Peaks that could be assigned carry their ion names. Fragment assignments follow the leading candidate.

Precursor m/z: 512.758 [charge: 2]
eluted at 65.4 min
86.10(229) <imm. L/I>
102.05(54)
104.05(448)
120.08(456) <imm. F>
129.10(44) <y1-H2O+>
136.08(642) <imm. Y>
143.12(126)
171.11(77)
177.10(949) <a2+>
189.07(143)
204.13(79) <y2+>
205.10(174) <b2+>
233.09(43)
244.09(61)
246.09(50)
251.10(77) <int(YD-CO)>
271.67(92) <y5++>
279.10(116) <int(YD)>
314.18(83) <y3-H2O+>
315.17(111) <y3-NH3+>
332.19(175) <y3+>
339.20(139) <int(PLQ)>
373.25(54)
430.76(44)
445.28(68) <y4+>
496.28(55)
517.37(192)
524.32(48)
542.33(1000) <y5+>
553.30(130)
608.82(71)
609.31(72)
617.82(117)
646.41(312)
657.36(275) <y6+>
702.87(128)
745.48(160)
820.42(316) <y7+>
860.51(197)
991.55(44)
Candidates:
1. GFYDPLQGK (prob. 99%)
PTMs: none
Calculated monoisotopic mass: 1023.5025 Da
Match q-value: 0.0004
Precursor neutral mass: 1023.501 Da
Order not shown by the fragments: G1-F2, G8-K9

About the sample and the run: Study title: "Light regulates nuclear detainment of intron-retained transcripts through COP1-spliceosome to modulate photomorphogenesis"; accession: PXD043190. Sample species: Arabidopsis thaliana. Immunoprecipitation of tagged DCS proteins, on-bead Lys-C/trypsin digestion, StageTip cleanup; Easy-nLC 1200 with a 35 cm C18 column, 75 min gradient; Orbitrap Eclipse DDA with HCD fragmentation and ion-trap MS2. The sample: genotype: DCS2 overexpression (YFP tag); treatment: immunoprecipitation bait DCS2 (YFP tag). Digest: trypsin. MS/MS fragmentation: HCD.